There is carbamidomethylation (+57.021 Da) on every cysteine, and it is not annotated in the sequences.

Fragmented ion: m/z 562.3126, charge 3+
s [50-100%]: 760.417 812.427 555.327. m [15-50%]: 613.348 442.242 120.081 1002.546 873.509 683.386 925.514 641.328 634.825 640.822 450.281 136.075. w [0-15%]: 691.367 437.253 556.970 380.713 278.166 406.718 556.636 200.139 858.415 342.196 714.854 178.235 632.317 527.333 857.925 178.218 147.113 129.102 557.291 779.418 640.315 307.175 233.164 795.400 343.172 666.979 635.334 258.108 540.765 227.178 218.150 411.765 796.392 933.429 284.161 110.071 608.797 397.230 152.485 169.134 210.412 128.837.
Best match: RDAVLQELFYFRK
Conf.: almost certain
Elemental formula: C79H121N21O20 | Precursor error: +3.7 ppm | Matched intensity: 73% | Bonds covered: 9 of 12 | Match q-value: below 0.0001 | Neutral mass: 1683.916 Da
Peak annotations: 760.417 [y5] | 812.427 [b7] | 555.327 [b5] | 613.348 [y4] | 442.242 [b4] | 120.081 [imm. F] | 1002.546 [y7] | 873.509 [y6] | 683.386 [b6] | 925.514 [b8] | 450.281 [y3] | 136.075 [imm. Y] | 437.253 [y6++] | 556.970 [precursor-NH3+++ isotope] | 380.713 [y5++] | 278.166 [b5++] | 406.718 [b7++] | 556.636 [precursor-NH3+++] | 342.196 [b6++] | 527.333 [a5] | 147.113 [y1] | 129.102 [y1-H2O] | 557.291 [y8-NH3++] | 307.175 [y4++] | 795.400 [b7-NH3] | 343.172 [b3] | 258.108 [QE internal]

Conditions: enzyme=trypsin. Instrument: Orbitrap Fusion Lumos; fragmentation: HCD.